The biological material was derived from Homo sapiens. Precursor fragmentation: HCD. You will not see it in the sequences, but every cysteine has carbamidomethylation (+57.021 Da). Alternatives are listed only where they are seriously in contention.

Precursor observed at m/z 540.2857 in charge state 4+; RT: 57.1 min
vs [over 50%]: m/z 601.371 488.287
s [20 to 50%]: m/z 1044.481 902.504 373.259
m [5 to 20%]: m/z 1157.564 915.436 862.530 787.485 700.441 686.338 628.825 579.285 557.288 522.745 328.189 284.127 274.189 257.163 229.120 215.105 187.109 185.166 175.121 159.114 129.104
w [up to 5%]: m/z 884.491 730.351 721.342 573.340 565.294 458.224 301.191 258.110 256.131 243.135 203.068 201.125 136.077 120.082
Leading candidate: AKGHYTEGAELVDSVLDVVR (0.99)
Modifications: none | Calculated mass: 2157.1066 Da | Error: +3.3 ppm | Bonds covered: 13 of 19 | Precursor neutral mass: 2157.114 Da | Order taken from the database: A1-G3, H4-Y5, T6-A9
Ions assigned: 136.077 [imm Y] | 159.114 [internal SV-CO] | 175.121 [y_1] | 187.109 [internal SV] | 201.125 [internal LD-CO] | 203.068 [internal DS] | 215.105 [internal VD] | 229.120 [internal LD] | 243.135 [internal EL] | 257.163 [b_3] | 258.110 [internal EGA] | 274.189 [y_2] | 301.191 [y_5++] | 328.189 [internal LVD] | 373.259 [y_3] | 458.224 [b_9++] | 488.287 [y_4] | 522.745 [b_10++] | 557.288 [b_5] | 579.285 [b_11++] | 601.371 [y_5] | 628.825 [b_12++] | 686.338 [b_13++] | 700.441 [y_6] | 721.342 [b_14-NH3++] | 884.491 [y_8-H2O] | 902.504 [y_8] | 915.436 [b_9] | 1044.481 [b_10] | 1157.564 [b_11]